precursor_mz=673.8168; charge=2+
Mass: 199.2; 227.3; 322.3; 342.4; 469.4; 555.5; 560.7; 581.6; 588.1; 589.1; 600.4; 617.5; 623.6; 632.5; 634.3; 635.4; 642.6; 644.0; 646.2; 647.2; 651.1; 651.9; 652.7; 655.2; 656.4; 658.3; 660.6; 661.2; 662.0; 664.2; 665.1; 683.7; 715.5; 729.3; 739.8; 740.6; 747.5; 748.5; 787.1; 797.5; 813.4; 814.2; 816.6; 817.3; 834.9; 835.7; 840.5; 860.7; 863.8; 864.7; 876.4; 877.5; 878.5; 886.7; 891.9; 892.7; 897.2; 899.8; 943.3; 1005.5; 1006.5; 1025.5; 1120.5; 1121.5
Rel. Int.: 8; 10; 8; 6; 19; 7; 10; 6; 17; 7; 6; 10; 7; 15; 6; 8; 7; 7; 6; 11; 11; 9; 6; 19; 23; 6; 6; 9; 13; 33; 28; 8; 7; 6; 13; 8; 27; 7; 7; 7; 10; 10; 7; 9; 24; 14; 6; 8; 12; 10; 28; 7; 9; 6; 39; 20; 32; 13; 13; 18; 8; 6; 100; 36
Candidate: LLDEEDYFFR (0.99)
Modified residues: none | Error: +0.0 ppm | Matched intensity: 38% | Cleavages seen: 8 of 9 | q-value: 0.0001 | Neutral mass: 1345.619 Da | Order not fixed by the main ion series: F9-R10
Matched peaks: a2 199.2, b2 227.3, y2 322.3, b3 342.4, y3 469.4, b5 600.4, y9++ 617.5, y4 632.5, b6 715.5, y5 747.5, y5 iso1 748.5, y6 876.4, y6 iso1 877.5, b7 878.5, y7 1005.5, y7 iso1 1006.5, b8 1025.5, y8 1120.5, y8 iso1 1121.5

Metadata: Sample species: Magallana gigas. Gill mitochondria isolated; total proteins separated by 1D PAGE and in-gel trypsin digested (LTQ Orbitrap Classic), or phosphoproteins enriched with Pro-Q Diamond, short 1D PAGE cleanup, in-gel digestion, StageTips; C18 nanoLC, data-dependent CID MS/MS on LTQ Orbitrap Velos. The sample: material: gill mitochondria; extract: phosphoprotein-enriched mitochondrial proteins. Digestion protease: trypsin. Precursor fragmentation: CID. Low-resolution MS/MS; allow 0.5 m/z on fragment masses.